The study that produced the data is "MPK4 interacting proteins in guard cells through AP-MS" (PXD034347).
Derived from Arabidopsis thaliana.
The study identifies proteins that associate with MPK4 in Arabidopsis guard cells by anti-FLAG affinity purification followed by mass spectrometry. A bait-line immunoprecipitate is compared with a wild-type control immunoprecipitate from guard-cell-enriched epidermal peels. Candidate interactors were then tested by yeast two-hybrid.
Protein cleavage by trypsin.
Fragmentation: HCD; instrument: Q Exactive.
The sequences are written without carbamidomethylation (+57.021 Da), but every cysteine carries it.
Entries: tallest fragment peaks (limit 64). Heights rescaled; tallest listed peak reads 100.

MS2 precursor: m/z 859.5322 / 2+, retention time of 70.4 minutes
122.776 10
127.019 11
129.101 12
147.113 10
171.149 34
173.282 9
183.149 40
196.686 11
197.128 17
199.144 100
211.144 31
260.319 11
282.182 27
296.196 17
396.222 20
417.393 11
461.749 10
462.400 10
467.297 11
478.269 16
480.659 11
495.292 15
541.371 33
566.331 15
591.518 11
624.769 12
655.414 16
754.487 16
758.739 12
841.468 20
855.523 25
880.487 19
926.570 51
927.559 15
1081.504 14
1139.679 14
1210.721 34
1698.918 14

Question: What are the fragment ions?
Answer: 199.144 [b2], 926.570 [y9], 183.149 [internal-PL-CO], 1210.721 [y12], 171.149 [a2], 541.371 [y5], 211.144 [internal-PL], 282.182 [internal-PLA], 855.523 [y8], 396.222 [internal-PLAN], 197.128 [internal-VP], 296.196 [internal-VVP], 655.414 [y6], 754.487 [y7], 495.292 [internal-PLANV], 566.331 [internal-PLANVA], 1139.679 [y11], 129.101 [y1-H2O], 147.113 [y1]

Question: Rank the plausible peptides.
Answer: VVVPLANVATVNPVVVK
Conf.: near certain

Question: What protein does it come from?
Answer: GEM-like protein 5 (At5g13200, Q9LYV6), residues 207 to 223.

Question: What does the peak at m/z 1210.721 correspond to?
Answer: m/z 1210.721 is identified as y12, representing the last 12 residues (ANVATVNPVVVK), charge 1+.